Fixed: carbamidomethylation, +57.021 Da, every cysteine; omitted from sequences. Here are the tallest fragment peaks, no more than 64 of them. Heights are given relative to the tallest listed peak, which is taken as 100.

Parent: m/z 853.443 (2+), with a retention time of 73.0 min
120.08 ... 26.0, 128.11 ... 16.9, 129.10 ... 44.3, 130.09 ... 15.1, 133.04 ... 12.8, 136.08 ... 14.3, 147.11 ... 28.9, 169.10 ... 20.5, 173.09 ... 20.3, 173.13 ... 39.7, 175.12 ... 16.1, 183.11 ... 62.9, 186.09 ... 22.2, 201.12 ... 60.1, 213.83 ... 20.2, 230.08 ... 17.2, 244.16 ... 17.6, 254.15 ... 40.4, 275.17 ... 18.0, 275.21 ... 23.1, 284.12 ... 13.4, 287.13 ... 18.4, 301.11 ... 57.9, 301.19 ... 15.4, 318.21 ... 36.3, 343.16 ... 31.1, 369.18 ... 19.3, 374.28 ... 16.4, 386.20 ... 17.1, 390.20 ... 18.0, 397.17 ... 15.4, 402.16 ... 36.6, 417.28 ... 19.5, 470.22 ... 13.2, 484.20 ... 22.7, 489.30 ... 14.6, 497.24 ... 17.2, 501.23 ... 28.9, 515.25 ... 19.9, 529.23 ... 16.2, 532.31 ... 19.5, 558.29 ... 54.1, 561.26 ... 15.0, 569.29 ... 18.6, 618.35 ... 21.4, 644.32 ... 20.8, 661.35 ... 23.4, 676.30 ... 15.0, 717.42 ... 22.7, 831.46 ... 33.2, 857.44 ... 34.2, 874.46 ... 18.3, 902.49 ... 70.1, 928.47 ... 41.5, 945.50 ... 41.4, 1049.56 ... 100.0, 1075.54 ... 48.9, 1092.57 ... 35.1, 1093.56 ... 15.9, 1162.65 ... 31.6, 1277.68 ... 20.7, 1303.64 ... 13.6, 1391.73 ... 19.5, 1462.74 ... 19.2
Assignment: no reliable match

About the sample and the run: The sample was prepared from Dreissena polymorpha. Protease: trypsin. Measured on Q Exactive HF.